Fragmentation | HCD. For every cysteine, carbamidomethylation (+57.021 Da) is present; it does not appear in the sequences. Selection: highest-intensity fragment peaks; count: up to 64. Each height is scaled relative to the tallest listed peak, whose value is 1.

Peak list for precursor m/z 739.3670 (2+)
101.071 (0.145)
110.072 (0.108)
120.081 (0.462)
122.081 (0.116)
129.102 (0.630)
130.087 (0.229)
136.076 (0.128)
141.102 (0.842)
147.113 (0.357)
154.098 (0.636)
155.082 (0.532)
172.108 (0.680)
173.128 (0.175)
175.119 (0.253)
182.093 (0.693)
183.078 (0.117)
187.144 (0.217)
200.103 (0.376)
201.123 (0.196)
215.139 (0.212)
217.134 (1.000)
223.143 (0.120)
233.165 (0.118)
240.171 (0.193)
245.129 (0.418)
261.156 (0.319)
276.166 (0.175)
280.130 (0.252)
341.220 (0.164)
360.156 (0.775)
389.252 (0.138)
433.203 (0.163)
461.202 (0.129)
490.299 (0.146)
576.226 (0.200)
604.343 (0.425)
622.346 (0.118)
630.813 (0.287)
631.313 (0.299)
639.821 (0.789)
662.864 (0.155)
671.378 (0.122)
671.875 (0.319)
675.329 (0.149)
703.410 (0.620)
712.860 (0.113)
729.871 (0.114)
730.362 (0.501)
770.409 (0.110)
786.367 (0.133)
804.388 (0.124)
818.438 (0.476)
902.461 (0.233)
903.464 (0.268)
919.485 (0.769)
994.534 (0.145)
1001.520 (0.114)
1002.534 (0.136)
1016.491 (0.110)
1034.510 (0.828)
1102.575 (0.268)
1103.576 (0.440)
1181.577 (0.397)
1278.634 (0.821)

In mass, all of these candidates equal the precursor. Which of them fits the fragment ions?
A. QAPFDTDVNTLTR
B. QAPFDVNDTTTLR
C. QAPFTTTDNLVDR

Candidate A. Compare the matched b and y ions: 13 for A, 10 for B and 7 for C.

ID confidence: almost certain, 99%
Identified fragments: 101.07: a1, 120.08: imm. F, 172.11: a2, 175.12: y1, 182.09: b2-H2O, 183.08: b2-NH3, 187.14: int TL-CO, 200.10: b2, 215.14: int TL, 217.13: int PF-CO, 245.13: int PF, 276.17: y2, 280.13: b3-NH3, 360.16: int PFD, 389.25: y3, 461.20: int PFDT, 490.30: y4, 576.23: int PFDTD, 604.34: y5, 630.81: y11-H2O++, 631.31: y11-NH3++, 639.82: y11++, 703.41: y6, 730.36: prec-H2O++, 818.44: y7, 902.46: y8-NH3, 903.46: y8-NH3 isotope, 919.49: y8, 1034.51: y9, 1181.58: y10, 1278.63: y11